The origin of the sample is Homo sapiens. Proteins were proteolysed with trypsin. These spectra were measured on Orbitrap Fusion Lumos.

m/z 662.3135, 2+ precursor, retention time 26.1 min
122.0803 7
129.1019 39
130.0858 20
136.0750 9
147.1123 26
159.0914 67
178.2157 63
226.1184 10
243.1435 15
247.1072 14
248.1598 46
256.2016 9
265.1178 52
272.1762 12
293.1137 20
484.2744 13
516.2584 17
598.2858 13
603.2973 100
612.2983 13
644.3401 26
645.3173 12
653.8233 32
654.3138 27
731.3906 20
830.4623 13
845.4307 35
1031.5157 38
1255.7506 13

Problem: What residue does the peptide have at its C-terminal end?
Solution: Lysine, K.

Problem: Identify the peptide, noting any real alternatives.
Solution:
- EYWNKPEETK (0.99)

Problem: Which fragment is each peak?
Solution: y1-H2O (129.1019), y1-NH3 (130.0858), imm. Y (136.0750), y1 (147.1123), imm. W (159.0914), internal-NK (243.1435), y2 (248.1598), a2 (265.1178), b2 (293.1137), y8^2+ (516.2584), y5 (603.2973), y6 (731.3906), y7 (845.4307), y8 (1031.5157)

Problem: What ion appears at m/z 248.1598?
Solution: That's y2 at m/z 248.1598, in other words the last 2 residues (TK), charge 1+.

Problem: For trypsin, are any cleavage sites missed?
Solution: None were missed.

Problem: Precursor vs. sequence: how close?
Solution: The error is -1.4 ppm relative to the theoretical m/z of 662.3144.